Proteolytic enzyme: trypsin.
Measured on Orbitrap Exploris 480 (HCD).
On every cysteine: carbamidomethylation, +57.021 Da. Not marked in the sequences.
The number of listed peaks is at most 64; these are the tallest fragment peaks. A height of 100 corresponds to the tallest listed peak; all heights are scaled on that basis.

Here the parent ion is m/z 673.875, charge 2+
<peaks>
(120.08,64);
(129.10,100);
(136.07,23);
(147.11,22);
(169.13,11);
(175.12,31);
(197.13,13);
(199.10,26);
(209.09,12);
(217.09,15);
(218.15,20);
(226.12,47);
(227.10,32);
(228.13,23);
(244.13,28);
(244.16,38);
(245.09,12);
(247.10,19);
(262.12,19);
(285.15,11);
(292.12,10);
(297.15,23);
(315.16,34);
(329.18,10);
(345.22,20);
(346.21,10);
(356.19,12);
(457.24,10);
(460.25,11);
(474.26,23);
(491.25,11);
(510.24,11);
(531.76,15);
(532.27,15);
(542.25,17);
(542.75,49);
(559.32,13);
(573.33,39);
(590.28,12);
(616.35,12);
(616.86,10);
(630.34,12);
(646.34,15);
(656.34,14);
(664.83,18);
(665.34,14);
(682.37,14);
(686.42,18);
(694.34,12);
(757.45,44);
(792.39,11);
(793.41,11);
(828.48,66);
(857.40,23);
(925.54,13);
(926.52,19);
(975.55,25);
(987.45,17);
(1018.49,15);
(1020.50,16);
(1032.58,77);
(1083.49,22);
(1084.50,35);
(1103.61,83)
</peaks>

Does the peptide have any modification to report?
Nope.

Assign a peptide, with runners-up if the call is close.
DKAGFAAIVQQAK
Estimated probability: 99%
Close rivals: none close

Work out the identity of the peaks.
120.08: imm F, 129.10: y1-H2O, 147.11: y1, 218.15: y2, 226.12: b2-H2O, 227.10: b2-NH3, 228.13: int(VQ), 244.13: b2, 297.15: b3-H2O, 315.16: b3, 329.18: y3-NH3, 346.21: y3, 356.19: int(VQQ), 457.24: y4-NH3, 474.26: y4, 573.33: y5, 590.28: b6, 616.35: y12 2+, 665.34: precursor-NH3 2+, 686.42: y6, 757.45: y7, 828.48: y8, 975.55: y9, 1032.58: y10, 1103.61: y11